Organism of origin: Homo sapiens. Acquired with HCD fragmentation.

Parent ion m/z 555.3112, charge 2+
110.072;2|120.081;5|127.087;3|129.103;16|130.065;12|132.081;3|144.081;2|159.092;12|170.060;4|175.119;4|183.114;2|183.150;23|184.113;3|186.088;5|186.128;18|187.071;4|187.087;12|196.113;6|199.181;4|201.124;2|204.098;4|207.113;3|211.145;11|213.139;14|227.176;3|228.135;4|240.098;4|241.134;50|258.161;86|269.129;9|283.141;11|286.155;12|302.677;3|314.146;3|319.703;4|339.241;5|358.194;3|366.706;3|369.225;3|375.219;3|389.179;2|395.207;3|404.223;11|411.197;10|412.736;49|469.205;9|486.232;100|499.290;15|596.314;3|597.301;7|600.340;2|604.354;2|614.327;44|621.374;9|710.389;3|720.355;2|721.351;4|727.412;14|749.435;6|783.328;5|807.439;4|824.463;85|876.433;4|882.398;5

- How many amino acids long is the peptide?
  It has 10 residues.

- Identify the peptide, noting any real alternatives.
  WVPIKPGQQG, probability 99%

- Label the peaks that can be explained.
  imm W 159.092, PI-28 internal 183.150, y(2)-18 186.088, y(2)-17 187.071, y(2) 204.098, PI internal 211.145, a(2) 258.161, PGQ internal 283.141, b(2) 286.155, y(3)-18 314.146, PIK internal 339.241, y(4) 389.179, y(8)-17^2 404.223, PGQQ internal 411.197, y(8)^2 412.736, y(5)-17 469.205, y(5) 486.232, y(6)-17 597.301, y(6) 614.327, PIKPGQ internal 621.374, y(7)-17 710.389, y(7) 727.412, y(8)-17 807.439, y(8) 824.463

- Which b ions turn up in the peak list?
  b2.

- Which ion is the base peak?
  The ion y(5) gives the peak at m/z 486.232; it corresponds to the last 5 residues (PGQQG), charge 1+.

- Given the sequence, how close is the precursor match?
  A theoretical m/z of 555.3087 puts the error at +4.4 ppm.